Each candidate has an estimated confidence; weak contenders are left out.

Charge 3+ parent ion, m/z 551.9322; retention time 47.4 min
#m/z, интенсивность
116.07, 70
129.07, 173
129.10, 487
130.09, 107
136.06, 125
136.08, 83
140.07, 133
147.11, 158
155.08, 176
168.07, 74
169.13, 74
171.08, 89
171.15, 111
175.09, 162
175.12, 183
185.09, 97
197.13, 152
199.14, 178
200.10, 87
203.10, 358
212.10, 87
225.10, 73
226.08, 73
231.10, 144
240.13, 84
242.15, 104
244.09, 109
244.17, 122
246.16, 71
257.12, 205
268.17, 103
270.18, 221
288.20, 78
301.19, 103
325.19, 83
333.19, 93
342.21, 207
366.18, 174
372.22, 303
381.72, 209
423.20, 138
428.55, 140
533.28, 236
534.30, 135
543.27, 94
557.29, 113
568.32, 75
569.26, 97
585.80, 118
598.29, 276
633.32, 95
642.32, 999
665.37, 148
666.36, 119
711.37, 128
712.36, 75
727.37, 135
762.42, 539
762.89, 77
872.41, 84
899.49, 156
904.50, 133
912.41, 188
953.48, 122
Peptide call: TENENLNQIGHQEK [probable, 90%]
Chemical formula: C67H108N22O27
Error: -0.4 ppm
Cleavages seen: 5 of 13
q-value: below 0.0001
Observed mass: 1652.775 Da
Order taken from the database: T1-E2, N3-L6, N7-Q8, G10-E13
Fragment annotation: 147.11 (y1+), 598.29 (y5+), 711.37 (y6+), 953.48 (y8+), 231.10 (b2+), 129.10 (y1-H2O+), 130.09 (y1-NH3+), 203.10 (a2+)

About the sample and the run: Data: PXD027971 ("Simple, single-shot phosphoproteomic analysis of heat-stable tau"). Species listed for the study: Macaca mulatta and Rattus norvegicus. The sample: material: dorsolateral prefrontal cortex; time: 25.3 years of age; age group: aged; extract: heat-stable fraction, total lysate (unenriched). Digestion was done with trypsin. Spectrometer: Q Exactive.